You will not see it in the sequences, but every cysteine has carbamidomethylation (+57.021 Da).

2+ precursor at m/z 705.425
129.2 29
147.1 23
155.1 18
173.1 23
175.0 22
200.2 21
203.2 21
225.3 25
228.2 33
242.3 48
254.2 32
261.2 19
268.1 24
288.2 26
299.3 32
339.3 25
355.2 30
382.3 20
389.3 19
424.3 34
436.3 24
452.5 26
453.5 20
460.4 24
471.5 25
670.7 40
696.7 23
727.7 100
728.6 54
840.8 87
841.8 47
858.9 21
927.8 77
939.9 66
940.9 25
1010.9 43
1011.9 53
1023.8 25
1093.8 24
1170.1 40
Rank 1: ATVQAVLGPLALEK (99%)
Cleavages seen: 6 of 13; Stretches of unproven order: A1-Q4, P9-L10, A11-K14
Assigned peaks:
mz,ion
727.7,y7
840.8,y8
939.9,y9
728.6,y7 13C
841.8,y8 13C
1010.9,y10
670.7,y6
940.9,y9 13C
471.5,b5
460.4,y4
696.7,parent-H2O 2+
382.3,b4-H2O

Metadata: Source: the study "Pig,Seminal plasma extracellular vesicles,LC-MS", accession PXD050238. The sample is from Sus scrofa domesticus. Sample details: strain: Yorkshire; material: seminal plasma extracellular vesicles; extract: ultracentrifugation-isolated vesicles, urea lysis, FASP trypsin digest. Protease used: trypsin. Fragmentation: HCD; instrument: Orbitrap Fusion. Fragment masses are of low resolution, good to about 0.5 m/z.